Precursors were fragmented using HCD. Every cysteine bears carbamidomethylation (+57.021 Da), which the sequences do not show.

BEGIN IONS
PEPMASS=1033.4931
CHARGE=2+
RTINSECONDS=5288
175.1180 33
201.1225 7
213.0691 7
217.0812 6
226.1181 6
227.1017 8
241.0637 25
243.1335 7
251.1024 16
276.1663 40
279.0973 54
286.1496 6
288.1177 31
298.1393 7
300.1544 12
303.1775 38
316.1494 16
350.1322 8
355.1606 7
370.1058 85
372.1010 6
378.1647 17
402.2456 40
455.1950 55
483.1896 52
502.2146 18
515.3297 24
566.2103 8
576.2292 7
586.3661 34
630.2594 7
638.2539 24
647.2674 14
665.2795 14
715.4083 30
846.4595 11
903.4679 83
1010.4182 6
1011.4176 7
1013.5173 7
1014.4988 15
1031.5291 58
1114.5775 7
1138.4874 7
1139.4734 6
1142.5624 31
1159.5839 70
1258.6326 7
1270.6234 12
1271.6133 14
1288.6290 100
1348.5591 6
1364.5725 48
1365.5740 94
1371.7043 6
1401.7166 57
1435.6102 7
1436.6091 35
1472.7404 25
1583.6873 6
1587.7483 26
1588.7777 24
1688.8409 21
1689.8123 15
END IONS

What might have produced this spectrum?
YDVTDALEQQGMEALVQR [99%]

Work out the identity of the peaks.
y1 175.1180; internal-VT 201.1225; internal-TD 217.0812; internal-LE 243.1335; a2 251.1024; b2 279.0973; y2-NH3 286.1496; internal-TDA 288.1177; internal-DVT-H2O 298.1393; internal-DAL 300.1544; y2 303.1775; internal-DVT 316.1494; b3 378.1647; y3 402.2456; y4 515.3297; b5-H2O 576.2292; y5 586.3661; b6-H2O 647.2674; b6 665.2795; y6 715.4083; y7 846.4595; y8 903.4679; y9-H2O 1013.5173; y9-NH3 1014.4988; y9 1031.5291; y10-NH3 1142.5624; y10 1159.5839; y11-H2O 1270.6234; y11-NH3 1271.6133; y11 1288.6290; y12 1401.7166; y13 1472.7404; y15 1688.8409

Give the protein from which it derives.
FH1/FH2 domain-containing protein 1 (FHOD1, Q9Y613), residues 295 to 312.

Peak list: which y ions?
y1, y2, y3, y4, y5, y6, y7, y8, y9, y10, y11, y12, y13 and y15.

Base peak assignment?
m/z 1288.6290 is assigned as y11, that is, the last 11 residues (EQQGMEALVQR), charge 1+.